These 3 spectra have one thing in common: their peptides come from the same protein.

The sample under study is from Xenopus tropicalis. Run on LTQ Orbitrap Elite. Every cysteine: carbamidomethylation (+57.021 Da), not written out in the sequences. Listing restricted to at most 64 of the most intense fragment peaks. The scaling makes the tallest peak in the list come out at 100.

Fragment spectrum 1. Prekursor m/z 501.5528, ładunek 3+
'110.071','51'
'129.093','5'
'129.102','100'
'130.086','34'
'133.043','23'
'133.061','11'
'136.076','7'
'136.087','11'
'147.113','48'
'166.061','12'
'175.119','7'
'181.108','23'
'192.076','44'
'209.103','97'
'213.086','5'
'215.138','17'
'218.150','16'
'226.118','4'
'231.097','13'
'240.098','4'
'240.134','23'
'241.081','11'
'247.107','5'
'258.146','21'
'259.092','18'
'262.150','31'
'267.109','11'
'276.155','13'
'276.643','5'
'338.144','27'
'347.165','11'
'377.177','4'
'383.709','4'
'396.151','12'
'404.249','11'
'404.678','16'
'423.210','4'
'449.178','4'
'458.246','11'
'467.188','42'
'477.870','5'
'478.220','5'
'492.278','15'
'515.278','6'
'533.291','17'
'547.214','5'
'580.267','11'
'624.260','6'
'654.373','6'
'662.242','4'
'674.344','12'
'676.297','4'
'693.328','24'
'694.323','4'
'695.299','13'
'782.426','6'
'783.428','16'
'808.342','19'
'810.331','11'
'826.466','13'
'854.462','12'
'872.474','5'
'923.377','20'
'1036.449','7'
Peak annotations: 147.113: y1 +K; 276.155: y2 +E; 404.249: y3 +K; 533.291: y4 +E; 693.328: y5 +C; 347.165: y5(2+); 808.342: y6 +D; 404.678: y6(2+); 923.377: y7 +D; 1036.449: y8 +I; 477.870: y11(3+) +HEE; 209.103: b2 +AH; 338.144: b3 +E; 467.188: b4 +E; 580.267: b5 +I; 695.299: b6 +D; 810.331: b7 +D; 129.102: y1-H2O; 130.086: y1-NH3; 258.146: y2-H2O; 515.278: y4-H2O; 676.297: y5-NH3; 449.178: b4-H2O; 181.108: a2; 231.097: internal-EE-CO; 241.081: internal-EE-H2O; 259.092: internal-EE; 267.109: internal-HE; 396.151: internal-HEE; 547.214: internal-CEKE; 110.071: Imm-H; 133.043: Imm-C(cam); 694.323: y5 M+1
Match: AHEEIDDCEKEK - very high, 99%

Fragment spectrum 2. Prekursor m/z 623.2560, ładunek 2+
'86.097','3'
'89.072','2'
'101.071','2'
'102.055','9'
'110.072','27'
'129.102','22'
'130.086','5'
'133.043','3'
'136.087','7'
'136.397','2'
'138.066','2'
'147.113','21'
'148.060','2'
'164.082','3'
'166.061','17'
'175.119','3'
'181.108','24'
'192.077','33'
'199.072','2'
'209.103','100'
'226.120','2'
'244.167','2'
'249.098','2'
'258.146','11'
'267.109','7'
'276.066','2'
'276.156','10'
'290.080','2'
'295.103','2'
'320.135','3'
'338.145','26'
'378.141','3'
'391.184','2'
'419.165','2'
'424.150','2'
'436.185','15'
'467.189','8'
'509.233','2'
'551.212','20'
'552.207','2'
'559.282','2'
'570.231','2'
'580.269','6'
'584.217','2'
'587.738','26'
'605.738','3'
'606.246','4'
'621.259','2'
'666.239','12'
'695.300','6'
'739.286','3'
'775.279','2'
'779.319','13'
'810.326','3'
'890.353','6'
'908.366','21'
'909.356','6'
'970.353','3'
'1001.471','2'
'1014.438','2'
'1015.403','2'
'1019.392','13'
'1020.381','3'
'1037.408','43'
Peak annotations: 147.113: y1 +K; 276.156: y2 +E; 436.185: y3 +C; 551.212: y4 +D; 666.239: y5 +D; 779.319: y6 +I; 908.366: y7 +E; 1037.408: y8 +E; 587.738: y9(2+) +H; 209.103: b2 +AH; 338.145: b3 +E; 467.189: b4 +E; 580.269: b5 +I; 695.300: b6 +D; 810.326: b7 +D; 970.353: b8 +C; 129.102: y1-H2O; 130.086: y1-NH3; 258.146: y2-H2O; 890.353: y7-H2O; 1019.392: y8-H2O; 1020.381: y8-NH3; 320.135: b3-H2O; 181.108: a2; 249.098: internal-HE-H2O; 267.109: internal-HE; 276.066: internal-DC; 290.080: internal-CE; 509.233: internal-HEEI; 86.097: Imm-L/I; 102.055: Imm-E; 110.072: Imm-H; 133.043: Imm-C(cam); 552.207: y4 M+1; 909.356: y7 M+1
Match: AHEEIDDCEK - very high, 99%

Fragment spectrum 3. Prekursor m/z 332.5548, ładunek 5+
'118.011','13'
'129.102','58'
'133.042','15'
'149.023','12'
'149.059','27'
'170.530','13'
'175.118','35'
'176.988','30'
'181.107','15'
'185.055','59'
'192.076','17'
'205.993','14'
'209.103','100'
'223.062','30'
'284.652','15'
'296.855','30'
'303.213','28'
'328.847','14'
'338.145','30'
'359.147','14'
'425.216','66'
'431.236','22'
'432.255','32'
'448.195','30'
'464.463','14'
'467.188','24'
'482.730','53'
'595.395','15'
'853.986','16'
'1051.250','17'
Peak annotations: 175.118: y1 +R; 303.213: y2 +K; 432.255: y3 +E; 425.216: y6(2+) +CEK; 482.730: y7(2+) +D; 209.103: b2 +AH; 338.145: b3 +E; 467.188: b4 +E; 181.107: a2; 133.042: Imm-C(cam)
Match: AHEEIDDCEKEKR - very high, 99%

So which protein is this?
ERO1-like protein alpha (ero1a, B1H1F9).

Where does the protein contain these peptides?
AHEEIDDCEK (131-140), AHEEIDDCEKEK (131-142), AHEEIDDCEKEKR (131-143).

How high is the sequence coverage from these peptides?
Coverage by residue: 13 of 474 (3%).